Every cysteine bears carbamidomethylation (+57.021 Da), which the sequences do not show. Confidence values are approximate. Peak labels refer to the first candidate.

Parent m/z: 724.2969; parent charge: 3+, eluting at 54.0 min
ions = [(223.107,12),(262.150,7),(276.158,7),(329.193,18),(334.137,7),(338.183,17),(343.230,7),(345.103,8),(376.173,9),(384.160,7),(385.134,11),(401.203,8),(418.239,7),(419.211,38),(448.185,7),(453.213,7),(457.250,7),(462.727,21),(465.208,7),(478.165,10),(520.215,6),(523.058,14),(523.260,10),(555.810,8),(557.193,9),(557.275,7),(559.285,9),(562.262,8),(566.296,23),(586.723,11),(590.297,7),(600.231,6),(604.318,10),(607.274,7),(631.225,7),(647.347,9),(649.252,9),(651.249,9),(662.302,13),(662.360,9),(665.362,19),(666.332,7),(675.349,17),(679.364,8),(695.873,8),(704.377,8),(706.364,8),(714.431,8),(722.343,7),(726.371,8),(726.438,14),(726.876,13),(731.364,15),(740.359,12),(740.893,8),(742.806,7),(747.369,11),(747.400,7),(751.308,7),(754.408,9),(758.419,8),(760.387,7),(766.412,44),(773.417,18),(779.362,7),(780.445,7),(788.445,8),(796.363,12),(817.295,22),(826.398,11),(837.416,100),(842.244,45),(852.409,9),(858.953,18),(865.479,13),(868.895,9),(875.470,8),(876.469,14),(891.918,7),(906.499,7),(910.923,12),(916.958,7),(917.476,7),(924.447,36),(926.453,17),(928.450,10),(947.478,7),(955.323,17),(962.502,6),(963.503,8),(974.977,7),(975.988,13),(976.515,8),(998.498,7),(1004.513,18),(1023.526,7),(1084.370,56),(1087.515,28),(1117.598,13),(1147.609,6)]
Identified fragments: [(276.158, "y2+"), (419.211, "y7++"), (462.727, "y8++"), (478.165, "b8++"), (722.343, "y6-H2O+"), (740.359, "y6+"), (773.417, "y7-CH4SO+"), (837.416, "y7+"), (842.244, "b7+"), (924.447, "y8+"), (955.323, "b8+"), (1084.370, "b9+"), (1087.515, "y9+")]
Top hit: DDDHDDELEYSPFM[+15.9949]GIEK
Reliability: strong
Other candidates: none in contention
Modifications: oxidation on M14 | Monoisotopic mass: 2169.8685 Da | Precursor mass error: +0.2 ppm | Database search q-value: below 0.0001 | From protein: Coatomer subunit gamma (At4g34450, Q0WW26)

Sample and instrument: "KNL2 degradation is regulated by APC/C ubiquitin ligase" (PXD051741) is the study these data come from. The sample was obtained from Arabidopsis thaliana. Sample conditions: extract: IgG bead affinity purification, in-gel tryptic digest. The peptides result from digestion with trypsin. Analysis was carried out on maXis.